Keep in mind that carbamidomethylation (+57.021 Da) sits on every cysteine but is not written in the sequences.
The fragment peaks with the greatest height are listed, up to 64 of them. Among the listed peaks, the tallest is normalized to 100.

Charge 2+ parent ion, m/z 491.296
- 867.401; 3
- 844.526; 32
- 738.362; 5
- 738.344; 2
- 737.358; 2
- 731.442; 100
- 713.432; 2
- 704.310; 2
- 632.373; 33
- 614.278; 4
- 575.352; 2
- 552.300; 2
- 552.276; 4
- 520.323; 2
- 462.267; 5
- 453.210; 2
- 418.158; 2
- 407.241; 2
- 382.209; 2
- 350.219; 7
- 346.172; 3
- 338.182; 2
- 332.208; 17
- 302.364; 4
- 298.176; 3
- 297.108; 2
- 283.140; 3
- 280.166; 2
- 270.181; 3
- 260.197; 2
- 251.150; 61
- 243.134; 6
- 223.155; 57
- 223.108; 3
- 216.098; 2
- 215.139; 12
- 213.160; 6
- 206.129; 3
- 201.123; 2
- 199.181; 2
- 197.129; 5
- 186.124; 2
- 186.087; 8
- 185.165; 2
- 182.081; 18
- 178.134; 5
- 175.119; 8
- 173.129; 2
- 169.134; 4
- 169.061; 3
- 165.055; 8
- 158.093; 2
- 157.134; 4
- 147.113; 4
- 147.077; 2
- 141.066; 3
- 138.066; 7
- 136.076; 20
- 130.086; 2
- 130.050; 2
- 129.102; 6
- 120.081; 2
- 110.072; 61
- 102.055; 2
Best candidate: HLVGIVTSR - high
Modified residues: none
Molecular formula: C43H76N14O12
Calculated mass: 980.5767 Da
Bonds covered: 6 of 8
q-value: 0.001
Source protein: Inosine-5'-monophosphate dehydrogenase (guaB, A0A2S6EYA9)
Location: 129-137
Order taken from the database: V6-S8
Fragment assignments:
- 867.401; 3 [none]
- 844.526; 32 [y8]
- 738.362; 5 [none]
- 738.344; 2 [none]
- 737.358; 2 [none]
- 731.442; 100 [y7]
- 713.432; 2 [y7-H2O]
- 704.310; 2 [none]
- 632.373; 33 [y6]
- 614.278; 4 [none]
- 575.352; 2 [y5]
- 552.300; 2 [none]
- 552.276; 4 [none]
- 520.323; 2 [b5]
- 462.267; 5 [y4]
- 453.210; 2 [none]
- 418.158; 2 [none]
- 407.241; 2 [b4]
- 382.209; 2 [none]
- 350.219; 7 [b3]
- 346.172; 3 [y3-NH3]
- 338.182; 2 [none]
- 332.208; 17 [b3-H2O]
- 302.364; 4 [none]
- 298.176; 3 [none]
- 297.108; 2 [none]
- 283.140; 3 [none]
- 280.166; 2 [none]
- 270.181; 3 [int(LVG)]
- 260.197; 2 [none]
- 251.150; 61 [b2]
- 243.134; 6 [none]
- 223.155; 57 [a2]
- 223.108; 3 [none]
- 216.098; 2 [none]
- 215.139; 12 [none]
- 213.160; 6 [int(LV)]
- 206.129; 3 [none]
- 201.123; 2 [int(VT)]
- 199.181; 2 [none]
- 197.129; 5 [none]
- 186.124; 2 [none]
- 186.087; 8 [none]
- 185.165; 2 [int(LV-CO)]
- 182.081; 18 [none]
- 178.134; 5 [none]
- 175.119; 8 [y1]
- 173.129; 2 [int(VT-CO)]
- 169.134; 4 [none]
- 169.061; 3 [none]
- 165.055; 8 [none]
- 158.093; 2 [y1-NH3]
- 157.134; 4 [none]
- 147.113; 4 [none]
- 147.077; 2 [none]
- 141.066; 3 [none]
- 138.066; 7 [none]
- 136.076; 20 [none]
- 130.086; 2 [none]
- 130.050; 2 [none]
- 129.102; 6 [none]
- 120.081; 2 [none]
- 110.072; 61 [imm H]
- 102.055; 2 [none]

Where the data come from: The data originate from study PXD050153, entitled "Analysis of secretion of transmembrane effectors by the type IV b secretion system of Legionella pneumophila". Taxonomy: Legionella pneumophila. Cleaved with trypsin. Run on Q Exactive, fragmented with HCD.